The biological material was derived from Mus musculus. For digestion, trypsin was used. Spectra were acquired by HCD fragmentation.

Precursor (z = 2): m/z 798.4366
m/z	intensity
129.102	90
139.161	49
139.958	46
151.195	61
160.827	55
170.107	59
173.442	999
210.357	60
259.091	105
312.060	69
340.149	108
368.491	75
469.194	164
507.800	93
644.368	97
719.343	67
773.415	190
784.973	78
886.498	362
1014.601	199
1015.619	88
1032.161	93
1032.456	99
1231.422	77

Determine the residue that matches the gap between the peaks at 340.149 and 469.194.
For a gap of 129.045, the match is glutamate (E), with residue mass 129.043.

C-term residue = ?
Arginine, R.

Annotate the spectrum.
| m/z | ion |
|---|---|
| 644.368 | y5 |
| 773.415 | y6 |
| 886.498 | y7 |
| 1014.601 | y8 |
| 507.800 | y8(2+) |
| 340.149 | b3 |
| 469.194 | b4 |

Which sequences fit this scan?
[Gln->pyro-Glu]-QVEELKLENLELR
Estimated confidence: near certain, 99%
Next best: n/a

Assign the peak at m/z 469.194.
That peak, m/z 469.194, is b4: the first 4 residues (QVEE), charge 1+.

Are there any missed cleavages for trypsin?
The number of missed sites is 1: after K6.